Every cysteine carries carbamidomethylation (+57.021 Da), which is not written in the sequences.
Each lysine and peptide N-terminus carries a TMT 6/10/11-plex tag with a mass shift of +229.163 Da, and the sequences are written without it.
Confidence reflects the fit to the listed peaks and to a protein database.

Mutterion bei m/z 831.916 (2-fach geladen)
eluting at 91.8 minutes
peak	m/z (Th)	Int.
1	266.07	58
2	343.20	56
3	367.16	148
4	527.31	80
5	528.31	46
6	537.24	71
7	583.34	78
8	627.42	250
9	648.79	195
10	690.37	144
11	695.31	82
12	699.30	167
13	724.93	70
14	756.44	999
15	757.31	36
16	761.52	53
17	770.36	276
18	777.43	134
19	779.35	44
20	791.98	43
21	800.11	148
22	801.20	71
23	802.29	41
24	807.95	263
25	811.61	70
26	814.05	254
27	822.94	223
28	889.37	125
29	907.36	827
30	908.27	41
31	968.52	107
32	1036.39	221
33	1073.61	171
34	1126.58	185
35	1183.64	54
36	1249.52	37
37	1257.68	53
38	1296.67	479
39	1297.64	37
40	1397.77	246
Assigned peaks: y2 +CS = 266.07, y3 +T = 367.16, y5 +GL = 537.24, y7 +GT = 695.31, y9 +PD = 907.36, y10 +E = 1036.39, y12 +NV = 1249.52, b3 +ALN = 528.31, b4 +V = 627.42, b5 +E = 756.44, b7 +PD = 968.52, b9 +GT = 1126.58, b10 +G = 1183.64, b11 +L = 1296.67, b12 +T = 1397.77, y9-H2O = 889.37, precursor-H2O++ = 822.94, b5 13C = 757.31, y9 13C = 908.27, b11 13C = 1297.64
Proposed peptide: ALNVEPDGTGLTCS
Match probability: 99%
Mods: only the fixed ones
Intensity explained: 64%
Bonds covered: 9 of 13
Source protein: Peroxiredoxin-5, mitochondrial (PRDX5, P30044)

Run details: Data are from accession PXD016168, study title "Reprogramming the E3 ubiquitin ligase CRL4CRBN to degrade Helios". The sample under study is from Homo sapiens. Sample conditions: run type: fraction series; strain: Jurkat; material: cells; health: T-cell acute lymphoblastic leukemia cell line; time: 4 hours; tmt channels: vehicle (DMSO) x3, ALV1 1 µM, ALV2 1 µM; fraction: 3. Cleavage enzyme: trypsin. How were the spectra acquired? On Orbitrap Fusion Lumos, using CID. Low-resolution MS/MS; allow 0.5 m/z on fragment masses.